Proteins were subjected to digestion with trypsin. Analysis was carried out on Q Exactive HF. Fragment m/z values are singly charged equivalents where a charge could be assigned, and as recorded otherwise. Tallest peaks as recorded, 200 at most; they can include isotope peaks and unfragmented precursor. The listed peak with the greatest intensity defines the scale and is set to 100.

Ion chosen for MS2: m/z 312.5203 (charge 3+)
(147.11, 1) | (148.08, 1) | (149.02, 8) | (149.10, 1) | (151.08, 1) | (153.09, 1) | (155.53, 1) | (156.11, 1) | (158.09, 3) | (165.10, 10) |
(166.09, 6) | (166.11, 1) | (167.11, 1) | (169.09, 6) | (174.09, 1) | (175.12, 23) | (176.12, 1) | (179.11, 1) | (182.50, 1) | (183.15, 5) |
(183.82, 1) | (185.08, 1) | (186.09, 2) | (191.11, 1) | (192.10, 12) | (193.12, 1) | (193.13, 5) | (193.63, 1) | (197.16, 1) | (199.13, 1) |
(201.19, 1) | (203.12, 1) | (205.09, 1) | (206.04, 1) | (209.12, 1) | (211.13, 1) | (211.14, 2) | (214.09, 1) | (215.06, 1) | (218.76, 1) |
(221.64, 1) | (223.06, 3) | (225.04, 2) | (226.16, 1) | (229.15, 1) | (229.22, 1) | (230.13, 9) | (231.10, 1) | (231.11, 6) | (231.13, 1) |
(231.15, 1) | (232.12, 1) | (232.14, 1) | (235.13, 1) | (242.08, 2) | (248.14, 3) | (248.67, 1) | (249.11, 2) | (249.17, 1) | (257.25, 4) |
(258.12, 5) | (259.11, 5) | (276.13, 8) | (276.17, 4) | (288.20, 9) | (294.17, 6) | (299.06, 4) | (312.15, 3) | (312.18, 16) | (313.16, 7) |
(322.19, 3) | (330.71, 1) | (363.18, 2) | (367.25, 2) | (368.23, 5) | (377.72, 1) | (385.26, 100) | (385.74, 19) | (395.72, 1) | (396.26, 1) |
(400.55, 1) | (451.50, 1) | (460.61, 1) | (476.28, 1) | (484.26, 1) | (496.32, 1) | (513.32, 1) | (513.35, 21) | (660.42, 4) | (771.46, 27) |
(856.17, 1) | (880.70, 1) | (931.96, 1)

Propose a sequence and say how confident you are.
  FQFKPIR: secure, 99%

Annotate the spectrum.
y1+	175.12
y2+	288.20
y3+	385.26
y3++	193.13
y4+	513.35
y5+	660.42
y5++	330.71
b2+	276.13
y1-NH3+	158.09
y3-H2O+	367.25
y3-NH3+	368.23
y4-NH3+	496.32
y4-NH3++	248.67
y6-NH3+	771.46
b2-H2O+	258.12
b2-NH3+	259.11
a2+	248.14
int. PI-CO	183.15
int. PI	211.14
int. KP	226.16
int. FK	276.17
y1+ isotope	176.12
y3++ isotope	193.63
y4-NH3++ isotope	249.17

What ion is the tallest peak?
You are looking at y3+ at m/z 385.26, which corresponds to the last 3 residues (PIR), charge 1+.

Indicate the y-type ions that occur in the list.
y1, y2, y3, y4 and y5.

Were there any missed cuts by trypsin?
Missed sites: 0.

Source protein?
RNA demethylase ALKBH5 (Alkbh5, Q3TSG4), residues 233 to 239.